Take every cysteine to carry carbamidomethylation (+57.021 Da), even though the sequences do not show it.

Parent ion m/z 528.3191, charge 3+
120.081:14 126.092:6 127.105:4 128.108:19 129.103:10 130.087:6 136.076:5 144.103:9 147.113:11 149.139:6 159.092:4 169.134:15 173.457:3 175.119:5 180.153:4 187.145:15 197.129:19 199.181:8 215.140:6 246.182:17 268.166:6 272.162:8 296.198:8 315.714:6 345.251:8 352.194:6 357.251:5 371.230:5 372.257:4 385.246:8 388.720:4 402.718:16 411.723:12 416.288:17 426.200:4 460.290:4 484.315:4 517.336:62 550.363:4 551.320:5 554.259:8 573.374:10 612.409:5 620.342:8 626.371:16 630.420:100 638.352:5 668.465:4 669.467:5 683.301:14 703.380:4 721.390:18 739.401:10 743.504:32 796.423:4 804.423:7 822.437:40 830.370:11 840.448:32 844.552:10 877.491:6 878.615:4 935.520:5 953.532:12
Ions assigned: 147.113 y1; 246.182 y2; 345.251 y3; 416.288 y4; 517.336 y5; 630.420 y6; 315.714 y6^2+; 743.504 y7; 372.257 y7^2+; 844.552 y8; 197.129 b2; 296.198 b3; 551.320 b6; 638.352 b7; 739.401 b8; 840.448 b9; 953.532 b10; 129.103 y1-H2O; 130.087 y1-NH3; 612.409 y6-H2O; 620.342 b7-H2O; 721.390 b8-H2O; 822.437 b9-H2O; 935.520 b10-H2O; 169.134 a2; 187.145 internal-TI-CO; 215.140 internal-TI; 272.162 internal-TAV; 371.230 internal-TAVV; 385.246 internal-LTAV
Plausible peptides:
1. VPVPTGSTTILTAVVK	firm, 98%
Molecular formula: C72H127N17O22
Calculated monoisotopic mass: 1581.9342 Da
Bonds covered: 12 of 15
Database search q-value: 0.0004
Precursor neutral mass: 1581.935 Da
Order not fixed by the main ion series: V1-P2, P4-G6

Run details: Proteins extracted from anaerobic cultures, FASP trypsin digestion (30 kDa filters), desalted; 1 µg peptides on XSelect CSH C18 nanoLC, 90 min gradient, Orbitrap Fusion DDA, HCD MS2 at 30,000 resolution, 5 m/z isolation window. Experimental condition: organism: mouse cecal microbiota; treatment: 100% U-13C glucose labelling; medium: deoxygenated M9 medium with 0.3 g/L sodium thioglycolate; setting: anaerobic incubation. The digestion used trypsin. Tandem mass spectra were obtained on Orbitrap Fusion Lumos by means of HCD fragmentation.